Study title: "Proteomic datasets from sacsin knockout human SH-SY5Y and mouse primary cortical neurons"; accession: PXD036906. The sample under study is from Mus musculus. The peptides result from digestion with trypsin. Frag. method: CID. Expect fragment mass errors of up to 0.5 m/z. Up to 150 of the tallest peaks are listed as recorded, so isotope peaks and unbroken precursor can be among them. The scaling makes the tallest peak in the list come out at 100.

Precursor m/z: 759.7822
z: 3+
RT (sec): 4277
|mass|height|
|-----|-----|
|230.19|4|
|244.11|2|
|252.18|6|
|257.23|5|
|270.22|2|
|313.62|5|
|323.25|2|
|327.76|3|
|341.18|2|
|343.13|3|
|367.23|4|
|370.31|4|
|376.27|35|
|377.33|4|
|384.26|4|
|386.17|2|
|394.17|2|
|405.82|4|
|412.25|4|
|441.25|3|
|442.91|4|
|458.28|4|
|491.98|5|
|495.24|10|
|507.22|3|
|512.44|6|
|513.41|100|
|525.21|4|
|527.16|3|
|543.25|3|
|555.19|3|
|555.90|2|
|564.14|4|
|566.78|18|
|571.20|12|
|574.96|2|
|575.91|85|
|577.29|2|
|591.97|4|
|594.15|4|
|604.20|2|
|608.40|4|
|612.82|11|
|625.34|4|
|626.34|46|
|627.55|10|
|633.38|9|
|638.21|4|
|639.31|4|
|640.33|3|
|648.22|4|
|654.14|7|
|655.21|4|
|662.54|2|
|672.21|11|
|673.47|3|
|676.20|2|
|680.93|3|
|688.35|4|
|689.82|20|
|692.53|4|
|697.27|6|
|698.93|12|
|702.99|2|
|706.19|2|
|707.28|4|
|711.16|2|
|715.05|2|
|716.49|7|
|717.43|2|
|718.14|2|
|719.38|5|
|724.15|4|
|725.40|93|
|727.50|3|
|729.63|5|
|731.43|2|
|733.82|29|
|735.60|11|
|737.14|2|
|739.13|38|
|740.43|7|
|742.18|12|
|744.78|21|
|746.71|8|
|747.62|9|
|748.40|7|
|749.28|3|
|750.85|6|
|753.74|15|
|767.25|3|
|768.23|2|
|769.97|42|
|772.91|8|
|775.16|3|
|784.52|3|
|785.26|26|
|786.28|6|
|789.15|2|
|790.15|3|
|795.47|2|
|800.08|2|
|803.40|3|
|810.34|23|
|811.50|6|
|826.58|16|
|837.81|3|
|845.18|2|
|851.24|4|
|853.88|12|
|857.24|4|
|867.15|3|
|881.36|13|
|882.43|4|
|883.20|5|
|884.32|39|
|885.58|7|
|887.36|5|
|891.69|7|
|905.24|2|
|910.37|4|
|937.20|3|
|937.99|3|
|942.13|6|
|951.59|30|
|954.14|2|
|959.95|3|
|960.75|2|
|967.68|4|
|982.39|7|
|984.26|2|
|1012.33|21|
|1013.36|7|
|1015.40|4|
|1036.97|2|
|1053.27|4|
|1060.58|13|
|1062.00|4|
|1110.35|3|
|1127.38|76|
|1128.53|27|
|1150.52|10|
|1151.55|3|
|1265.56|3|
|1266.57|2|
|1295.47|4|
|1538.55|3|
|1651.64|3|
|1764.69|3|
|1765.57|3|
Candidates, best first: {"[TMT6plex]-NNITLVQDPATAALLHK[TMT6plex]": 0.99}
PTMs: a TMT 6/10/11-plex tag on the N-terminus and a TMT 6/10/11-plex tag on K17
Formula: C96[13C]8H175N25[15N]2O29
Monoisotopic mass: 2276.3258 Da
Error: -0.5 ppm
Explained intensity: 68%
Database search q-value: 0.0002
From protein: Protocadherin Fat 3 (Fat3, Q8BNA6)
Protein positions: 4186-4202
Species: Mus musculus
Neutral mass: 2276.325 Da
Ions assigned: 376.27 y1 | 513.41 y2 | 626.34 y3 | 739.13 y4 | 810.34 y5 | 881.36 y6 | 982.39 y7 | 527.16 y8(2+) | 1150.52 y9 | 575.91 y9(2+) | 1265.56 y10 | 633.38 y10(2+) | 697.27 y11(2+) | 746.71 y12(2+) | 803.40 y13(2+) | 853.88 y14(2+) | 910.37 y15(2+) | 571.20 b3 | 672.21 b4 | 785.26 b5 | 884.32 b6 | 1012.33 b7 | 1127.38 b8 | 612.82 b9(2+) | 1295.47 b10 | 698.93 b11(2+) | 1538.55 b13 | 769.97 b13(2+) | 1651.64 b14 | 826.58 b14(2+) | 1764.69 b15 | 951.59 b16(2+) | 495.24 y2-H2O | 566.78 y9-H2O(2+) | 654.14 b4-H2O | 767.25 b5-H2O | 689.82 b11-H2O(2+) | 725.40 b12-H2O(2+) | 753.74 p-H2O(3+) | 377.33 y1 iso1 | 786.28 b5 iso1 | 811.50 y5 iso1 | 882.43 y6 iso1 | 1013.36 b7 iso1 | 1128.53 b8 iso1 | 1151.55 y9 iso1 | 1266.57 y10 iso1 | 1765.57 b15 iso1